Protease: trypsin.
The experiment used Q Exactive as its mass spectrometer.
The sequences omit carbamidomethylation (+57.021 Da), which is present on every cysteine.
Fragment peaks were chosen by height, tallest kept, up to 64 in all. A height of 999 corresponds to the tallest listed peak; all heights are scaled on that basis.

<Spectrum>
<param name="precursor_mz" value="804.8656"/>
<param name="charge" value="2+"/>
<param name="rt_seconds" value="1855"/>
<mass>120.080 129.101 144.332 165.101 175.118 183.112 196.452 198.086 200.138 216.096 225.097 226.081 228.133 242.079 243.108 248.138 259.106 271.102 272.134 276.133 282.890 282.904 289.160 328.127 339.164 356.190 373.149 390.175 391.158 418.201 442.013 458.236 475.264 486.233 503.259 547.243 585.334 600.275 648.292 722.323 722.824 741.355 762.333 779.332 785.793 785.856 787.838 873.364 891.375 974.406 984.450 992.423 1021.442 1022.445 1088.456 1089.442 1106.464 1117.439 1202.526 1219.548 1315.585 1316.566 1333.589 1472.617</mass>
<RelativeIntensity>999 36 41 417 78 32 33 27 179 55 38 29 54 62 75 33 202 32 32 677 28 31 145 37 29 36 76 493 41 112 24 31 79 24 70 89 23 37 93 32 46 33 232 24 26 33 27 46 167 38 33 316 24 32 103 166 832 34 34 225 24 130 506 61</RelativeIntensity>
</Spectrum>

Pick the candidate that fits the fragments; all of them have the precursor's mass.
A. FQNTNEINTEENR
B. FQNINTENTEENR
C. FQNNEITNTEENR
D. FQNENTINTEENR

Answer: B, FQNINTENTEENR. b and y ions matched in the spectrum: 10 for A, 14 for B, 10 for C and 10 for D.

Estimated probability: 99%
Fragment annotation:
120.080 → Imm-F
175.118 → y1
198.086 → int. NT-H2O
200.138 → int. NI-CO
216.096 → int. NT
228.133 → int. NI
243.108 → int. QN
248.138 → a2
259.106 → b2-NH3
272.134 → y2-NH3
276.133 → b2
289.160 → y2
356.190 → int. QNI
373.149 → b3-NH3
390.175 → b3
418.201 → y3
475.264 → a4
486.233 → b4-NH3
503.259 → b4
547.243 → y4
600.275 → b5-NH3
648.292 → y5
722.323 → y12-H2O++
722.824 → y12-H2O++ 13C
762.333 → y6
873.364 → y7-H2O
891.375 → y7
974.406 → y8-H2O
992.423 → y8
1088.456 → y9-H2O
1089.442 → y9-NH3
1106.464 → y9
1202.526 → y10-NH3
1219.548 → y10
1315.585 → y11-H2O
1316.566 → y11-NH3
1333.589 → y11